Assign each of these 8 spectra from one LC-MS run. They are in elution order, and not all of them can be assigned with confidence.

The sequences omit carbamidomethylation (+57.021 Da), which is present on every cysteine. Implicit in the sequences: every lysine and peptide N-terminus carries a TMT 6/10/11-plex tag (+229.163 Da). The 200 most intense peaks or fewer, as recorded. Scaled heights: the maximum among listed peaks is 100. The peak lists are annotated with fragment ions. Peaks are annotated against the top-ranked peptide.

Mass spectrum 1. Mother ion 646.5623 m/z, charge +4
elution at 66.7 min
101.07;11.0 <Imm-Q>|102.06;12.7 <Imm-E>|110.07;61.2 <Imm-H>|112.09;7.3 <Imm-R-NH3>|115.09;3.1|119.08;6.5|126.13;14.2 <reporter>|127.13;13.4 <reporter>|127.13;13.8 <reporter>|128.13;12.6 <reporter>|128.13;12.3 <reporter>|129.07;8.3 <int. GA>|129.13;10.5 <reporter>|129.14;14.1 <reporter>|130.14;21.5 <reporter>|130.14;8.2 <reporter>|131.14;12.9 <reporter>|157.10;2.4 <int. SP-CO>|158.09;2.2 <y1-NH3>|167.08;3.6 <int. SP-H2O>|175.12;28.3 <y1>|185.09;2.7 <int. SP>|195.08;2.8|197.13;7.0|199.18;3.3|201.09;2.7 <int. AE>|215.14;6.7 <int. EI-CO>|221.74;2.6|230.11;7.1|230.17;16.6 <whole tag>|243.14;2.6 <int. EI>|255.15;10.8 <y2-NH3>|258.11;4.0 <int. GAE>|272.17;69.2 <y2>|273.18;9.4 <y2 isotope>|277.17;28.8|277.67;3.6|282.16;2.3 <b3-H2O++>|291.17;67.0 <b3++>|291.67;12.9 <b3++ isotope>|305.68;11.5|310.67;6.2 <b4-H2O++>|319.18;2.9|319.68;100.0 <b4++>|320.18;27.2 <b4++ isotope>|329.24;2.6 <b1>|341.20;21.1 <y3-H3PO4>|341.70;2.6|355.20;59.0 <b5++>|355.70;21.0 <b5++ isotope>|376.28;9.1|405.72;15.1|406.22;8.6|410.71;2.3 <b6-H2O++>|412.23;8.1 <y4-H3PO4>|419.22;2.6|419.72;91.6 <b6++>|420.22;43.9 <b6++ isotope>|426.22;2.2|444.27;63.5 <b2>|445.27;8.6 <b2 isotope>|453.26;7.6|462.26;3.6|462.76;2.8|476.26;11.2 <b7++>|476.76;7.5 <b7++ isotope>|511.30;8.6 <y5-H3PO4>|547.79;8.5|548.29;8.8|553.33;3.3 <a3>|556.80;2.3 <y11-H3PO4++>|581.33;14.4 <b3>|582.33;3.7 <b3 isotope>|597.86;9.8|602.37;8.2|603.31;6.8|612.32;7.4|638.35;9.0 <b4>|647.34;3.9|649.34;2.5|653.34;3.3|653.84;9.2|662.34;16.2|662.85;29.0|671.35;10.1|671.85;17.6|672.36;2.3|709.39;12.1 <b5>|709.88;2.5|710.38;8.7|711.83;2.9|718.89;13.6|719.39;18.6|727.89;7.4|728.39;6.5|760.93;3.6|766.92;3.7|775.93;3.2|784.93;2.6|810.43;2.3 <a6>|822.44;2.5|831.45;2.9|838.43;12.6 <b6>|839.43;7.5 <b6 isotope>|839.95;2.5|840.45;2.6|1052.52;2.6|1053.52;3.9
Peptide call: VDHGAEIIT[+79.9663]QSPSRSSVAS[+79.9663]PR (35%); or VDHGAEIITQS[+79.9663]PSRSSVAS[+79.9663]PR (25%); or VDHGAEIITQSPSRSS[+79.9663]VAS[+79.9663]PR (15%); or VDHGAEIITQSPSRS[+79.9663]SVAS[+79.9663]PR (10%)
The site of the modification is ambiguous.
Precursor neutral mass: 2582.220 Da

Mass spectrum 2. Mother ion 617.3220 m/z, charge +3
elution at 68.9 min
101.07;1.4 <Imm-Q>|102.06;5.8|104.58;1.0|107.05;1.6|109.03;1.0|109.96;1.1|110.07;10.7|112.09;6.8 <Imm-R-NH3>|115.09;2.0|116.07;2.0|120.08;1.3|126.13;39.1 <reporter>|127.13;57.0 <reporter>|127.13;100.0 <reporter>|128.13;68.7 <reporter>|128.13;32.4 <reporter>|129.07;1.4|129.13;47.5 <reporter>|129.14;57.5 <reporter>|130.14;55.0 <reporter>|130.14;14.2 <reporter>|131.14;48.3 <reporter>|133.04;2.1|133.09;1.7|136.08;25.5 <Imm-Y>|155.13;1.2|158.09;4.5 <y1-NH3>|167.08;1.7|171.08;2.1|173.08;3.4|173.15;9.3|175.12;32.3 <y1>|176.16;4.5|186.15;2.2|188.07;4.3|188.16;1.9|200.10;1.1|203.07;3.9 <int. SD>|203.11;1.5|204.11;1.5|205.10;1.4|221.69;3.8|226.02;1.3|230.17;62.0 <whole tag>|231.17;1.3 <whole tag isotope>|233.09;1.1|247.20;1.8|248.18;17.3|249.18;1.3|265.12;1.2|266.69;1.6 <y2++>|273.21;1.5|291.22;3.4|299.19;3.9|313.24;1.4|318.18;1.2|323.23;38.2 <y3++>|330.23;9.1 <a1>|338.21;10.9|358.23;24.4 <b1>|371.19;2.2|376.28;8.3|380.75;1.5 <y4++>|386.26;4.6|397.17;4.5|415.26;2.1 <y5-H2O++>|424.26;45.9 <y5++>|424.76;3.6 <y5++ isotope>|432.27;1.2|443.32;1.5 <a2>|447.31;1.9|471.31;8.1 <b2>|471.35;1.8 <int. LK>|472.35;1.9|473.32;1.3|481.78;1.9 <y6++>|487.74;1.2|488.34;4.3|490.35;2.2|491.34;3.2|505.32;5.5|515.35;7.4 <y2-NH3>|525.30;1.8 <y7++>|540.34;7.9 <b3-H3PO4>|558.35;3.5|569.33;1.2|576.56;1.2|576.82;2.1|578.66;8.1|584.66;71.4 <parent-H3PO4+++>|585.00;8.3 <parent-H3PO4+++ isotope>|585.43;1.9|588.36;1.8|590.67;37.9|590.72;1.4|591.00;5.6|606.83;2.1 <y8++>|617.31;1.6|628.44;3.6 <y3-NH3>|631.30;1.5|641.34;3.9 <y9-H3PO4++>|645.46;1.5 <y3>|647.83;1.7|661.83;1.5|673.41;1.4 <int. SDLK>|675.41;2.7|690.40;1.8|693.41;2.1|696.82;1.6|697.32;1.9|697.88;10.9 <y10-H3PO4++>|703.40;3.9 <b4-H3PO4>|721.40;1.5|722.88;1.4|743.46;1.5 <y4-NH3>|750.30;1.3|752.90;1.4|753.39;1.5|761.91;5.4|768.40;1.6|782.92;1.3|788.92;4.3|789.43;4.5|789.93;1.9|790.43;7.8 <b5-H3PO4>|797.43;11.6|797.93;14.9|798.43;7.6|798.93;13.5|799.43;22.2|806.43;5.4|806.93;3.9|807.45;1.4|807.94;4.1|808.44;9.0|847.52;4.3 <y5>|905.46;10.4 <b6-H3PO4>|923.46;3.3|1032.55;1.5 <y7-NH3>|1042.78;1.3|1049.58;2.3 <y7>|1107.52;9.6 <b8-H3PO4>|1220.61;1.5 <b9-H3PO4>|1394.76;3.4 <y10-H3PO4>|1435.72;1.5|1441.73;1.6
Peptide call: QLS[+79.9663]YSDSDLKR (98%)
Modifications: phosphorylation on S3; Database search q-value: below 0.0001; Precursor neutral mass: 1848.944 Da

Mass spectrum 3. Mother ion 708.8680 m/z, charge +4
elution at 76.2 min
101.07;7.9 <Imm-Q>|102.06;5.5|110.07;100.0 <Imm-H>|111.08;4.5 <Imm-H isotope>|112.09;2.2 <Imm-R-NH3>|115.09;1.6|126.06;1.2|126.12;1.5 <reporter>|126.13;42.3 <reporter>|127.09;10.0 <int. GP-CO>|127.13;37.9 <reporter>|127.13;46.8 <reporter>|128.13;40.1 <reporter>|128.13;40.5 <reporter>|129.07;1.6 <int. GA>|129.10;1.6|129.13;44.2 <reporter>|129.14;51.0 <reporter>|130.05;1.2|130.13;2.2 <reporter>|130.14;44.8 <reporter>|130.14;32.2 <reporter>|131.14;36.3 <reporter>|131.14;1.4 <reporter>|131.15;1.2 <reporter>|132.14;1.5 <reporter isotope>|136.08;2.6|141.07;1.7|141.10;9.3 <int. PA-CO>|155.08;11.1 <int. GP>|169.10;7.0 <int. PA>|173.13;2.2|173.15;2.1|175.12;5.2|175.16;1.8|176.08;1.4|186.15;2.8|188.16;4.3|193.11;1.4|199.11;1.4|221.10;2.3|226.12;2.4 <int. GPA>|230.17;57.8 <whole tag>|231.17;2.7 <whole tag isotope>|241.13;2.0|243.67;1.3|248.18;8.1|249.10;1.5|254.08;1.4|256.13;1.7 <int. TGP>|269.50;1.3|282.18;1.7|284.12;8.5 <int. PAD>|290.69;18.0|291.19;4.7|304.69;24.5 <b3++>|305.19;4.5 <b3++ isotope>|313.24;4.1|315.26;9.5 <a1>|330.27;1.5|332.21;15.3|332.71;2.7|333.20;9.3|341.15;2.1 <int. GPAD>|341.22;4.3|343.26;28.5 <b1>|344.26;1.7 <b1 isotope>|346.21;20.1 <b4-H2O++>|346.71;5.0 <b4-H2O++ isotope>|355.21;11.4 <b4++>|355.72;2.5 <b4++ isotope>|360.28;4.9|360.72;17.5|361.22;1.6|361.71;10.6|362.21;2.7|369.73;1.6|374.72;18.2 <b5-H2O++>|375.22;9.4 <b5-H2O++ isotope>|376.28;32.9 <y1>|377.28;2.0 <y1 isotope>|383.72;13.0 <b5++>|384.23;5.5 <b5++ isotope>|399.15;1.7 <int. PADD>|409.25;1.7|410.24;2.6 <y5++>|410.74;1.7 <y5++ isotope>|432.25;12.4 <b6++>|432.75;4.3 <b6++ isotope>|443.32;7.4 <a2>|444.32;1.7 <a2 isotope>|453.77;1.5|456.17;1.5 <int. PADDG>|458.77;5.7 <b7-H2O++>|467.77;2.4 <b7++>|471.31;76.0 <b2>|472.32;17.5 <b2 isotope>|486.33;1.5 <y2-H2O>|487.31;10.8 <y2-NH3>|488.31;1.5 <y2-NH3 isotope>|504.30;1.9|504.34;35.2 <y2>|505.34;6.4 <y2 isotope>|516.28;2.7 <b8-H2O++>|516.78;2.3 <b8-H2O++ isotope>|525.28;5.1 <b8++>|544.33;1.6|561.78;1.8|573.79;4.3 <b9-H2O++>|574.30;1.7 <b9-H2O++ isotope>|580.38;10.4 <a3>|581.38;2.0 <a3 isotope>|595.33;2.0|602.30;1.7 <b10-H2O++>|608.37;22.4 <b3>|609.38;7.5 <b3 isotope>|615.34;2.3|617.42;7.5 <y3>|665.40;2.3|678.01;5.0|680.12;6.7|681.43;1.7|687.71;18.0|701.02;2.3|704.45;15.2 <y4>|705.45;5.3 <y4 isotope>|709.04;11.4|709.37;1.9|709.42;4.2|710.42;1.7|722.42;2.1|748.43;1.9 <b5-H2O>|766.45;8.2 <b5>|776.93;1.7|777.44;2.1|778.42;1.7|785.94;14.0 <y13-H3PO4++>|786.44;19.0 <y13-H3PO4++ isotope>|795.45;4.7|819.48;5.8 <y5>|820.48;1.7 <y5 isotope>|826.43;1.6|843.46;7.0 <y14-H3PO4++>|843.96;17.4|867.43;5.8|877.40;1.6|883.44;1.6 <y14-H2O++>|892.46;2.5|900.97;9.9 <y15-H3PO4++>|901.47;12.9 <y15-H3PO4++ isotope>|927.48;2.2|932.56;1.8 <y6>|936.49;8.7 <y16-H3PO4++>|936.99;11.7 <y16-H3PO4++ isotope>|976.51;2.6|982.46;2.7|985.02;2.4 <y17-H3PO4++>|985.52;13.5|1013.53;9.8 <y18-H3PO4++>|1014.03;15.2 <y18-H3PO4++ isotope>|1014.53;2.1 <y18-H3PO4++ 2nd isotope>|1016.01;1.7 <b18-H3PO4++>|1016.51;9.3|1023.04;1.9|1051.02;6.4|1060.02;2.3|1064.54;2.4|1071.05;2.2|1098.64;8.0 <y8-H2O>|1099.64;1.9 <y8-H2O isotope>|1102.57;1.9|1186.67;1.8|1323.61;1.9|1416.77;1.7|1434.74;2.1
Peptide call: LQHTGPADDGATRS[+79.9663]PSIDSIQK (55%); or LQHTGPADDGATRSPS[+79.9663]IDSIQK (35%)
The site of the modification is ambiguous.
Precursor neutral mass: 2831.443 Da

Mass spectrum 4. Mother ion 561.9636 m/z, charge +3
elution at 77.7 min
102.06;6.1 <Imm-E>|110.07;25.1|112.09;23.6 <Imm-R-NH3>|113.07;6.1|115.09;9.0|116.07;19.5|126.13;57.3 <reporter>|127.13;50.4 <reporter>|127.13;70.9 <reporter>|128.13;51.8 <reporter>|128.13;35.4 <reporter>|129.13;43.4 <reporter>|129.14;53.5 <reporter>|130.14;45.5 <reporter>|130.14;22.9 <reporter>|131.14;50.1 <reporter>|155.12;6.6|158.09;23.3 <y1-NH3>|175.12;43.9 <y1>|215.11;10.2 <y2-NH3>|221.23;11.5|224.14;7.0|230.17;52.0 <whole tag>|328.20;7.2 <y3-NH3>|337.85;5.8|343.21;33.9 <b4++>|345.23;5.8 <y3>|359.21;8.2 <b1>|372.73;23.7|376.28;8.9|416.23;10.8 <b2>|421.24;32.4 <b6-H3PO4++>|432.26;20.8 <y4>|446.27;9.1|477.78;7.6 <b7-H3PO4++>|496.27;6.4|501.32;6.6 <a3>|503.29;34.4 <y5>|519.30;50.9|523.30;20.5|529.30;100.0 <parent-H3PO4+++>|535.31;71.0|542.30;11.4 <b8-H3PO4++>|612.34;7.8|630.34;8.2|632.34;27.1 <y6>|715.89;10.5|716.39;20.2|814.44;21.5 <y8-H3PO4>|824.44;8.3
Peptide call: EGLRSS[+79.9663]LEASLGR (65%); or EGLRS[+79.9663]SLEASLGR (35%)
The site of the modification is ambiguous.
Precursor neutral mass: 1682.869 Da

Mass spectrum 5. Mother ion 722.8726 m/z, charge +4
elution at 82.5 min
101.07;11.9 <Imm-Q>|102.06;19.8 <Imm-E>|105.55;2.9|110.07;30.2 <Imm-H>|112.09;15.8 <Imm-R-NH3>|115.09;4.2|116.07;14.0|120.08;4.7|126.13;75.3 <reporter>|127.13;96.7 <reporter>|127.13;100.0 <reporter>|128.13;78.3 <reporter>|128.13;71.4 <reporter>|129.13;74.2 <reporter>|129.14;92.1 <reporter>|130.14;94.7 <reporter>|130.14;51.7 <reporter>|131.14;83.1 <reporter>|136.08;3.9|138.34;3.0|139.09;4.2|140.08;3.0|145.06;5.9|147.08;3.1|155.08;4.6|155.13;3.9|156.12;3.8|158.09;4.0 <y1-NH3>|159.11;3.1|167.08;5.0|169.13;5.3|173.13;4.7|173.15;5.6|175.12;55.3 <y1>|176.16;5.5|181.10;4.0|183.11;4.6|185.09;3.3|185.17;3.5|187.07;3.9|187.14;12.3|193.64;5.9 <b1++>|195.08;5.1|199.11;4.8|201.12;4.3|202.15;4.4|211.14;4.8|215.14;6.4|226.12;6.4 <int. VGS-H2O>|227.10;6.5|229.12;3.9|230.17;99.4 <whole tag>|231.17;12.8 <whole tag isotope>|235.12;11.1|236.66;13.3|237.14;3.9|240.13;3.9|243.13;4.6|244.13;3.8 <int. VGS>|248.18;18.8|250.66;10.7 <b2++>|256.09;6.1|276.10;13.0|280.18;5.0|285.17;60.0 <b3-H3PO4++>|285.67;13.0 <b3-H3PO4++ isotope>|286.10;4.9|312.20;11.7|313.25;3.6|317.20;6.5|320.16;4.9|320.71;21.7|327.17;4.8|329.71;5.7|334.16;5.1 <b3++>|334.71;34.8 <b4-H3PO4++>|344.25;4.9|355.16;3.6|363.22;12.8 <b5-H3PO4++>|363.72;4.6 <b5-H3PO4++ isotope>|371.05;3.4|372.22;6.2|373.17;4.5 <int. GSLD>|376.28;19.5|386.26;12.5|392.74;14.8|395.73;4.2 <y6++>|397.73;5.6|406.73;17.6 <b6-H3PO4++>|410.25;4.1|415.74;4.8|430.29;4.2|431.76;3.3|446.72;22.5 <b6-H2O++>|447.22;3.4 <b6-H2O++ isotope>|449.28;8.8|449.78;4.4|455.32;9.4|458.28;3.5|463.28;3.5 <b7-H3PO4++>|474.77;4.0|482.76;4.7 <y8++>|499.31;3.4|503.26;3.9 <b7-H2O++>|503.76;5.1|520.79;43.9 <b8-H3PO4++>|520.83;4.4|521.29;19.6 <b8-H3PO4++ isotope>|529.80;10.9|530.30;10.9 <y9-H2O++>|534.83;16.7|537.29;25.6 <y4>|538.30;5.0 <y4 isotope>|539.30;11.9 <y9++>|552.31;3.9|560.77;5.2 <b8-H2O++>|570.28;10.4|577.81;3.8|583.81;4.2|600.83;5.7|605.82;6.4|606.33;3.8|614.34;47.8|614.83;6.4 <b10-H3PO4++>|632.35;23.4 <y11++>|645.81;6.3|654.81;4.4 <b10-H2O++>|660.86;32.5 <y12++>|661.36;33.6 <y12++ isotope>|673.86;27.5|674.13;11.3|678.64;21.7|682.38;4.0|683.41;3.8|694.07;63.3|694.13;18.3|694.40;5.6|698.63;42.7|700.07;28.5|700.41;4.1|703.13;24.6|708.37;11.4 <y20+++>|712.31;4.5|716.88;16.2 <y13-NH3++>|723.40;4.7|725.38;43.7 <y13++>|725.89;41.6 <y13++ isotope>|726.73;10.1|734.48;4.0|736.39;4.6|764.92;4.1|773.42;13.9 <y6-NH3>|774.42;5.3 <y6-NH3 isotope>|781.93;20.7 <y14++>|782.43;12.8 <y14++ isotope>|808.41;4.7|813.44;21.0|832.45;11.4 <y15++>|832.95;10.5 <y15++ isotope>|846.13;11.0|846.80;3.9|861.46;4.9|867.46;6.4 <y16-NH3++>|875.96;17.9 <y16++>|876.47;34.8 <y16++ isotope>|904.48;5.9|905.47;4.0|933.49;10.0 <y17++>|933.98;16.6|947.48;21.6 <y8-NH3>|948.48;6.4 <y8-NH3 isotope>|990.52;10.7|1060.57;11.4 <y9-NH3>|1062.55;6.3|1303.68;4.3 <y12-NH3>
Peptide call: RNS[+79.9663]VGSLDSTIEGSVISSPRPHQR (98%)
Modifications: phosphorylation on S3; Precursor neutral mass: 2887.461 Da

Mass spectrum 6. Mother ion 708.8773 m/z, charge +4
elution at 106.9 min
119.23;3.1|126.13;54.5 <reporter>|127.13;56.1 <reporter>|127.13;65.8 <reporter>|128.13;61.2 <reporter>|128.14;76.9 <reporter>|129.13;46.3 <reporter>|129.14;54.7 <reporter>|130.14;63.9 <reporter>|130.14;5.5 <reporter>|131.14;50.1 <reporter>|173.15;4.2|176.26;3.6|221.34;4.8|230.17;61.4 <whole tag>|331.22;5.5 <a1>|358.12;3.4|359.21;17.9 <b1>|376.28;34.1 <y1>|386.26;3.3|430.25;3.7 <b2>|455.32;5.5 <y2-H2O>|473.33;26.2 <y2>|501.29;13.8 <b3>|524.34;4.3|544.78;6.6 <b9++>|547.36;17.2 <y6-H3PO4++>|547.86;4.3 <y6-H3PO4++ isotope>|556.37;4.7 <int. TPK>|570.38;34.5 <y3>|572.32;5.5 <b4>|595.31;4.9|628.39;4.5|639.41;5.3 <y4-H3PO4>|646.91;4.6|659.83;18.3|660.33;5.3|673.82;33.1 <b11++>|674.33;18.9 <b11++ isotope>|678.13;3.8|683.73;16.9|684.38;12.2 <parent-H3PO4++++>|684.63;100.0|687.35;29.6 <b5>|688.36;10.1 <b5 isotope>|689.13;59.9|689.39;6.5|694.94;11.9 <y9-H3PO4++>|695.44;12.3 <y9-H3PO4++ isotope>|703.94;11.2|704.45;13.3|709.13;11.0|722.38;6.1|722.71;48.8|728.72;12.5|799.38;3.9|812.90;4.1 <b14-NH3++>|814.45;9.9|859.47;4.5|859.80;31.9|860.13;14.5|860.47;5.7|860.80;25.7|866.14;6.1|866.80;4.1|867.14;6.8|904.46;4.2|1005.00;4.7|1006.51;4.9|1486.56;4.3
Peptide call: EAAADTSGREEPPTPKS[+79.9663]PPK (85%); or EAAADTSGREEPPT[+79.9663]PKSPPK (15%)
The site of the modification is ambiguous.
Modifications: phosphorylation on S17; Precursor neutral mass: 2831.480 Da

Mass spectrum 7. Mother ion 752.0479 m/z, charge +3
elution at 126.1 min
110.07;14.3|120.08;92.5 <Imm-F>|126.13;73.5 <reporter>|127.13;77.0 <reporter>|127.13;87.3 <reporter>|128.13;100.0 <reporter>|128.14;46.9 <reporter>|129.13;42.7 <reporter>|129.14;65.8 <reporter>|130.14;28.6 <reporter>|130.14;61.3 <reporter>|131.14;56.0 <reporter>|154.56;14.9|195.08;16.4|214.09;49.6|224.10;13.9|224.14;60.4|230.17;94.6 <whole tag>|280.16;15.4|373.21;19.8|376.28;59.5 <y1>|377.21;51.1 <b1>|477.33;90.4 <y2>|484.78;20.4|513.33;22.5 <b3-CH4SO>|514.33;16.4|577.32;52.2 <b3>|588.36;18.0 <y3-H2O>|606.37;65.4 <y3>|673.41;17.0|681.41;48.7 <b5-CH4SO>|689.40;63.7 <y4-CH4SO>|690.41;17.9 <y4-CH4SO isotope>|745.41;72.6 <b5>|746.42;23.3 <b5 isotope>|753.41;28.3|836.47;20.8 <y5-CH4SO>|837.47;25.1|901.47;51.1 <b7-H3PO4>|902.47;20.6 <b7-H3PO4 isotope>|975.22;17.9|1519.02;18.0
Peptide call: M[+15.9949]LSPASS[+79.9663]LELFM[+15.9949]ETK (55%); or M[+15.9949]LSPAS[+79.9663]SLELFM[+15.9949]ETK (40%)
The site of the modification is ambiguous.
Precursor neutral mass: 2253.122 Da

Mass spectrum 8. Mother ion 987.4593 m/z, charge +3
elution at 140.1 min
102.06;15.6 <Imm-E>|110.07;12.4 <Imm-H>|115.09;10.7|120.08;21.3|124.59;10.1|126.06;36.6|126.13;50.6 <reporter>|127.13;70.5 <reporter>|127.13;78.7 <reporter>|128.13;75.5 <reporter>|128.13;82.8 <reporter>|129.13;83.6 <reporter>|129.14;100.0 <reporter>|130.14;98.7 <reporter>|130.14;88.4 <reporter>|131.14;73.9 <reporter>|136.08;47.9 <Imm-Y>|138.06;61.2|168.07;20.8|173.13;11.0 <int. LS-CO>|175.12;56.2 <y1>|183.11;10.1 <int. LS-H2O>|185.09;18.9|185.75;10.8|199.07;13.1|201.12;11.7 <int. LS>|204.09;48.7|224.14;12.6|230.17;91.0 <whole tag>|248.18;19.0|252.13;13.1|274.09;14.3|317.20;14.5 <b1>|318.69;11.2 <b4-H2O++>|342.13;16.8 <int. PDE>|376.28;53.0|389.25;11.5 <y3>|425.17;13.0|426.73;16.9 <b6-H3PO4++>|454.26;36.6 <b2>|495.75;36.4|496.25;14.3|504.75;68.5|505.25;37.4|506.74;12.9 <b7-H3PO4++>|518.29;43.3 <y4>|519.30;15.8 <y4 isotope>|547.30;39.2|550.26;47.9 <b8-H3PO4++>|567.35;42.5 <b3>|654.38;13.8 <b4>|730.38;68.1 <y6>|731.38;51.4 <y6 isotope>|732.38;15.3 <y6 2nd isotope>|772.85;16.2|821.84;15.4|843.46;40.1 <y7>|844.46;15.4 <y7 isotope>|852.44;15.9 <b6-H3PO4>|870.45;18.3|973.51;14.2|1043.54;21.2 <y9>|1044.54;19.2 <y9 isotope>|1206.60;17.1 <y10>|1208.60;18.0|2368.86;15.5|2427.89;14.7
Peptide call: SHLSES[+79.9663]CSIESDIYAEIPDETLR (65%); or SHLS[+79.9663]ESCSIESDIYAEIPDETLR (20%); or SHLSESCS[+79.9663]IESDIYAEIPDETLR (10%)
The site of the modification is ambiguous.
Precursor neutral mass: 2959.356 Da

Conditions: The biological material was derived from Mus musculus. Sample conditions: method: TMT labelled, phosphopeptide enrichment, LC-MS/MS. Enzyme: trypsin. Fragmentation was carried out by HCD.